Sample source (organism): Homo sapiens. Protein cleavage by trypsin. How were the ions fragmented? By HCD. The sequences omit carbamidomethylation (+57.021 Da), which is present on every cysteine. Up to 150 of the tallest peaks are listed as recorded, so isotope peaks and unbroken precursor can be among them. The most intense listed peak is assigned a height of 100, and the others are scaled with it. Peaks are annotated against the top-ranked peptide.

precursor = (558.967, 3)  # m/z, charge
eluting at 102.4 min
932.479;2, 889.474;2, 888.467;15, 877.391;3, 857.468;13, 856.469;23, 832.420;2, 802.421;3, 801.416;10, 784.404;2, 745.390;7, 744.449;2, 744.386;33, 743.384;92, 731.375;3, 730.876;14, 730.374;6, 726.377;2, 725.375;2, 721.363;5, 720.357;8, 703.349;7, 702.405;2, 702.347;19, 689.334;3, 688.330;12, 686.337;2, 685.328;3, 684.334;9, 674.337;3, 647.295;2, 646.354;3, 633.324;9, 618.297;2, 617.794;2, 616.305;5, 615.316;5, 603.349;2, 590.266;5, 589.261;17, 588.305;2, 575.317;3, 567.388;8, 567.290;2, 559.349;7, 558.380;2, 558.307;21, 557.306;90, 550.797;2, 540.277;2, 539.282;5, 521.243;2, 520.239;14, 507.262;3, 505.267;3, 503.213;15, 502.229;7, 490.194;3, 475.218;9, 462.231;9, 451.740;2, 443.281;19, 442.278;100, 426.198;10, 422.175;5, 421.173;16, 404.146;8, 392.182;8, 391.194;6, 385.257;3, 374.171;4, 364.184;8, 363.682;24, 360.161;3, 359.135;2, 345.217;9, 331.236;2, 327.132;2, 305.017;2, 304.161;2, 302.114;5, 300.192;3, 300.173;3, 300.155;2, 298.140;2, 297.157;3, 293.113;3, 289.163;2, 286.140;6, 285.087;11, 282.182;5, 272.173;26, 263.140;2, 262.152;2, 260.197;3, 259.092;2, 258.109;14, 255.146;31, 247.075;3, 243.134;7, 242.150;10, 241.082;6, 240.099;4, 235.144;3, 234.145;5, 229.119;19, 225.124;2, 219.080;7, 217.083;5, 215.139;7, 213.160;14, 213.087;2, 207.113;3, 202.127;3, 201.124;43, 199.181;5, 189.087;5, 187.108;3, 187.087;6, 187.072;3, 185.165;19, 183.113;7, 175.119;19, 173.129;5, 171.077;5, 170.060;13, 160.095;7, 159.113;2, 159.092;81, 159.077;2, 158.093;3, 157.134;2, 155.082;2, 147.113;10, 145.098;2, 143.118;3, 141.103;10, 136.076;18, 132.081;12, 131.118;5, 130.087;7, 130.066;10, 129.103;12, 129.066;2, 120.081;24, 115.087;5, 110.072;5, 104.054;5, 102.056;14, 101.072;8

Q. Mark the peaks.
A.
175.119  y1 +R
272.173  y2 +P
385.257  y3 +L
442.278  y4 +G
557.306  y5 +D
743.384  y6 +W
856.469  y7 +L
258.109  b2 +QE
421.173  b3 +Y
520.239  b4 +V
633.324  b5 +L
720.357  b6 +S
158.093  y1-17
255.146  y2-17
540.277  y5-17
725.375  y6-18
363.682  y6-17^2+
240.099  b2-18
241.082  b2-17
404.146  b3-17
502.229  b4-18
503.213  b4-17
615.316  b5-18
616.305  b5-17
702.347  b6-18
801.416  b7-18
101.072  a1
159.113  internal SV-28
173.129  internal LS-28
183.113  internal LS-18
185.165  internal VL-28
187.108  internal SV
201.124  internal LS
213.160  internal VL
235.144  internal YV-28
263.140  internal YV
282.182  internal VLS-18
286.140  internal DGL
293.113  internal EY
300.173  internal LW
300.192  internal VLS
302.114  internal WD
359.135  internal WDG
374.171  internal EYV-18
392.182  internal EYV
505.267  internal EYVL
102.056  E immonium
136.076  Y immonium
159.092  W immonium
160.095  W immonium iso1
202.127  internal LS iso1
364.184  y6-17^2+ iso1
422.175  b3 iso1
443.281  y4 iso1
521.243  b4 iso1
558.307  y5 iso1
703.349  b6-18 iso1
721.363  b6 iso1
744.386  y6 iso1
745.390  y6 iso2
802.421  b7-18 iso1
857.468  y7 iso1

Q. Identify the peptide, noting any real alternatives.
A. QEYVLSVLWDGLPR (0.99)

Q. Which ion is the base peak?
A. m/z 442.278 = y4; the last 4 residues (GLPR), charge 1+.

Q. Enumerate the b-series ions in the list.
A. b2, b3, b4, b5 and b6.

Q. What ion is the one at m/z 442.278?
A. That's y4 at m/z 442.278, in other words the last 4 residues (GLPR), charge 1+.

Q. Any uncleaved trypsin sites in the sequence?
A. No, none.